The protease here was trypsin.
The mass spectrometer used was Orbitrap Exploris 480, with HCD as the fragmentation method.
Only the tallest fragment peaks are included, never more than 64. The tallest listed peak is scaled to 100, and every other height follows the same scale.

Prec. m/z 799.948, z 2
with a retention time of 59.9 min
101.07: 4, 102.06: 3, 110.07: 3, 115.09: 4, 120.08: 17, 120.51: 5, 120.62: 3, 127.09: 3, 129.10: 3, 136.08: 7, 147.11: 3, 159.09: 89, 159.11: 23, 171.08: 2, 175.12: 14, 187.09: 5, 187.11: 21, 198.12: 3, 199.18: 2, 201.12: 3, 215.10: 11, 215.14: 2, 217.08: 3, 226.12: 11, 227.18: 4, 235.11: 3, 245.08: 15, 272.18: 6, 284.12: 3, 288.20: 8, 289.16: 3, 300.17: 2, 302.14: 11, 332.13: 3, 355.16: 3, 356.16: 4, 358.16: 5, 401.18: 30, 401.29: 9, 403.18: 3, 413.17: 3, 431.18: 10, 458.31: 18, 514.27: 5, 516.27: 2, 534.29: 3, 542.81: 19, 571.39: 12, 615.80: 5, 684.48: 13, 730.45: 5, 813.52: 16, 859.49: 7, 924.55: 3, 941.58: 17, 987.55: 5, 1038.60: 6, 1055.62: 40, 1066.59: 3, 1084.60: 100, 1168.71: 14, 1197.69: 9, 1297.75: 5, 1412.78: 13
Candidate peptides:
* SVDELNQELLGLLR (0.99)
Elemental formula: C69H119N19O24
Calculated monoisotopic mass: 1597.8675 Da
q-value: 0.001
Measured neutral mass: 1597.881 Da
Residues whose order the peaks leave open: S1-V2
Labelled peaks: y9 1055.62, a2 159.11, b2 187.11, y4 458.31, y8 941.58, y7 813.52, y1 175.12, y10 1168.71, y6 684.48, y12 1412.78, y5 571.39, b3 302.14, b4 431.18, y3 401.29, y2 288.20, y9-NH3 1038.60, int(DEL) 358.16, y11 1297.75, Q immonium 101.07, b3-H2O 284.12, b4-H2O 413.17, y8-NH3 924.55, a4 403.18, E immonium 102.06